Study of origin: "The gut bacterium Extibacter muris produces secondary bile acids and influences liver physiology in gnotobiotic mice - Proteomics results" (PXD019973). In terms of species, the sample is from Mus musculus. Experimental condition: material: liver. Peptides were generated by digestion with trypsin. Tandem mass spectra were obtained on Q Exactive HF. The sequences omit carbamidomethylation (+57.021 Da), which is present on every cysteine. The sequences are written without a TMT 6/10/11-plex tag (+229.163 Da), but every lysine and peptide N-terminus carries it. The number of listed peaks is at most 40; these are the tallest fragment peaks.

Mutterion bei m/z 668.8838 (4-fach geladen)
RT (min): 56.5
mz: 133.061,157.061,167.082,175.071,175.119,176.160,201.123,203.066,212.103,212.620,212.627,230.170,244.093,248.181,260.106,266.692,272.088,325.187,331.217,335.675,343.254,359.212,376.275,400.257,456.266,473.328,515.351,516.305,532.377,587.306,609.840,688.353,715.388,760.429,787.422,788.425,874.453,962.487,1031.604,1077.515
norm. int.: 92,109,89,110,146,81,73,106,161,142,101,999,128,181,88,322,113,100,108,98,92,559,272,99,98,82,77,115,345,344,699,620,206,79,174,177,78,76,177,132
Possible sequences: {"AASGTKEDPNLVPSISN[Deamidated]KR": "highly likely, 85%"}
Formula: C107[13C]12H201N28[15N]3O37
Theoretical neutral mass: 2671.5113 Da
Mass error: -2.0 ppm
Matched intensity: 46%
Cleavages seen: 5 of 18
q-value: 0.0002
Neutral mass: 2671.506 Da
Peak assignments: 175.119 is y1+, 532.377 is y2+, 266.692 is y2++, 1031.604 is y7+, 609.840 is b8++, 715.388 is b10++, 515.351 is y2-NH3+, 359.212 is y4-NH3++, 325.187 is internal-PNL, 230.170 is whole tag